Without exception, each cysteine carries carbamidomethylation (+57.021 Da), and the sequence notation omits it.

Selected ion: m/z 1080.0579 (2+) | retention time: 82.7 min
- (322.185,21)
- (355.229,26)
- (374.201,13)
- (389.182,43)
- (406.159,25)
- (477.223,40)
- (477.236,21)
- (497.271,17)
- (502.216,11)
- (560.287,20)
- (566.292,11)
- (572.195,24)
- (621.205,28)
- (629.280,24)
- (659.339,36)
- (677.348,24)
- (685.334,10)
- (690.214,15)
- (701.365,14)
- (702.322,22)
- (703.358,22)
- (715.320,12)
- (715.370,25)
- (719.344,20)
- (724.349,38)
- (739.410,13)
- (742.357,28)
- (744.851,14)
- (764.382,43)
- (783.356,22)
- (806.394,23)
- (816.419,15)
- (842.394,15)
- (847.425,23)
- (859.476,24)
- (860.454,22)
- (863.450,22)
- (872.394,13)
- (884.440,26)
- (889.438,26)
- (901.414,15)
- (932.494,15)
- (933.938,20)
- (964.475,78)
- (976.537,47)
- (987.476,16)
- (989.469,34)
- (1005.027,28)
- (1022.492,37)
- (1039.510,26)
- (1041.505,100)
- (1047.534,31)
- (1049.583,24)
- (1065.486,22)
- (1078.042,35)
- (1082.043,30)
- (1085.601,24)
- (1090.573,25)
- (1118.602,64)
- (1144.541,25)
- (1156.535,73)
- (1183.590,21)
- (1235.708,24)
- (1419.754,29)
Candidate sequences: {"VLDN[Deamidated]GEIEGIAALVSSLDSAGK": "80%"}
What each peak is:
477.24 → y5+
629.28 → b6+
659.34 → y7-H2O+
677.35 → y7+
724.35 → b7-H2O+
742.36 → b7+
764.38 → y8+
863.45 → y9+
976.54 → y10+
1041.51 → b10+
1118.60 → y12+
1183.59 → b12+

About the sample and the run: Organism of origin: Arabidopsis thaliana. Recorded for this sample: extract: IgG bead affinity purification, in-gel tryptic digest. Proteolysis was carried out with trypsin. MS/MS acquired on maXis.